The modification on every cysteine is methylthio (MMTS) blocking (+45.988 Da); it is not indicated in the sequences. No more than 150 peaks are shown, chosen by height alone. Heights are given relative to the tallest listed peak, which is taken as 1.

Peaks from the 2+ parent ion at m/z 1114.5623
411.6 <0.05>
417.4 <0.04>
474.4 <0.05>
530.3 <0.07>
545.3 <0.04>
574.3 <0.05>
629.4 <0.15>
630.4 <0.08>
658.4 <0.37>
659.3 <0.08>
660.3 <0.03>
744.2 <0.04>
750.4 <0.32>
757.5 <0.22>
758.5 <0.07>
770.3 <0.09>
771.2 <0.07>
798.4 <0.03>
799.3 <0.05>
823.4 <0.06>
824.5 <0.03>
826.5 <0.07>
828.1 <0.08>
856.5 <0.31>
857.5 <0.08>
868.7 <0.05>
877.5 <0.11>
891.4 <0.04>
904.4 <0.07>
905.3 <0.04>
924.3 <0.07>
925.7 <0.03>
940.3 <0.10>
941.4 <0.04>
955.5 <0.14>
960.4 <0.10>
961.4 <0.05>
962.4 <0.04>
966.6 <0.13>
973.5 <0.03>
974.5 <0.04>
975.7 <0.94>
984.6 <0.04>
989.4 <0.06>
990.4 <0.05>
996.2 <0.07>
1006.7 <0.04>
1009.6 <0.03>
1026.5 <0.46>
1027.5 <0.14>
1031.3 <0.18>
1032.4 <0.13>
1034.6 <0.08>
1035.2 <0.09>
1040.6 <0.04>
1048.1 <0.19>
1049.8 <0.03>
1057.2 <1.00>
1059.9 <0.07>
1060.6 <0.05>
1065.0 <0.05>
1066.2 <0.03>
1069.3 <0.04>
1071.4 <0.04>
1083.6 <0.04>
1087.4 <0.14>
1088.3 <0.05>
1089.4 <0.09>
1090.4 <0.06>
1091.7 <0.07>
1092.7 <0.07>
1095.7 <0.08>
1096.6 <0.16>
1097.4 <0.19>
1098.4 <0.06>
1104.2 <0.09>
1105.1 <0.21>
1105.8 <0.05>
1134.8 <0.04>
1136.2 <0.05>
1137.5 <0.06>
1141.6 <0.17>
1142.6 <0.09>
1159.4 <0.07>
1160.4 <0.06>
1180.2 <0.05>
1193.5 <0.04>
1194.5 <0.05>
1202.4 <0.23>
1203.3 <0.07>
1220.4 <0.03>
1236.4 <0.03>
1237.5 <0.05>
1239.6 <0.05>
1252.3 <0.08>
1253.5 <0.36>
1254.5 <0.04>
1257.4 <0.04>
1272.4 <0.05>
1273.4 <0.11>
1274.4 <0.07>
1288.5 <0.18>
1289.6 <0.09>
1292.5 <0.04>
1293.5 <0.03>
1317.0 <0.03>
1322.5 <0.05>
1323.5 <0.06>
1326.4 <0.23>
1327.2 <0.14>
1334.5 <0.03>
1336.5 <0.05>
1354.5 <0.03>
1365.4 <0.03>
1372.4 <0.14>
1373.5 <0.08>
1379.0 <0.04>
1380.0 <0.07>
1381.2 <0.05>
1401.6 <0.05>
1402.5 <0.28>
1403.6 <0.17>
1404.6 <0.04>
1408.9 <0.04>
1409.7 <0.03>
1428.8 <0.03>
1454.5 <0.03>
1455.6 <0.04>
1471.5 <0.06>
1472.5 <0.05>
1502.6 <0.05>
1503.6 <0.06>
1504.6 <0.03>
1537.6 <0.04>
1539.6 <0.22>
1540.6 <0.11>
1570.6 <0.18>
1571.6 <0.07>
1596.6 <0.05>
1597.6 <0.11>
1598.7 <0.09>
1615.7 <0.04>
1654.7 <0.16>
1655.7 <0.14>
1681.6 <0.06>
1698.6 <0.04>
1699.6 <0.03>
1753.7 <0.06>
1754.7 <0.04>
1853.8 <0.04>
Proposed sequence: DYPVVDHNFDAVVVGAGGAGLR
Conf.: confident, 99%
Alternatives: none close
Elemental formula: C99H150N28O31
Mass error: +3.5 ppm
Backbone bonds with an ion: 14 of 21
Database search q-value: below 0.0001
Neutral mass: 2227.110 Da
Residues whose order the peaks leave open: P3-V4, G15-A16, G17-R22
Fragment ions: y(6) 530.3, y(8) 658.4, y(8) isotope 659.3, y(9) 757.5, y(9) isotope 758.5, y(16)^2 770.3, y(10) 856.5, y(10) isotope 857.5, y(18)^2 877.5, b(8) 940.3, b(8) isotope 941.4, y(11) 955.5, y(20)-H2O^2 966.6, y(20)^2 975.7, y(12) 1026.5, y(12) isotope 1027.5, y(21)-H2O^2 1048.1, y(21)^2 1057.2, b(9)-H2O 1069.3, b(9) 1087.4, b(9) isotope 1088.3, y(13) 1141.6, y(13) isotope 1142.6, b(10) 1202.4, b(10) isotope 1203.3, b(11) 1273.4, b(11) isotope 1274.4, y(14) 1288.5, y(14) isotope 1289.6, b(12)-H2O 1354.5, b(12) 1372.4, b(12) isotope 1373.5, y(15) 1402.5, y(15) isotope 1403.6, b(13)-NH3 1454.5, b(13) 1471.5, b(13) isotope 1472.5, y(16) 1539.6, y(16) isotope 1540.6, b(14) 1570.6, b(14) isotope 1571.6, y(17) 1654.7, y(17) isotope 1655.7, b(16)-NH3 1681.6, b(16) 1698.6, b(16) isotope 1699.6, y(18) 1753.7, y(18) isotope 1754.7

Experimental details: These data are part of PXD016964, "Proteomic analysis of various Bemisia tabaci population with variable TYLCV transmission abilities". Taxon: Bemisia tabaci. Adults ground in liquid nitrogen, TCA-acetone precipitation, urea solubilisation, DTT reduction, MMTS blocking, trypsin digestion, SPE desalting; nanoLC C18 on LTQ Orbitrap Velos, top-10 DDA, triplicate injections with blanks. Recorded for this sample: material: whole adult insects; medium: cotton seedlings. enzyme=trypsin. Instrument = LTQ Orbitrap Velos. Fragment tolerance: 0.5 m/z.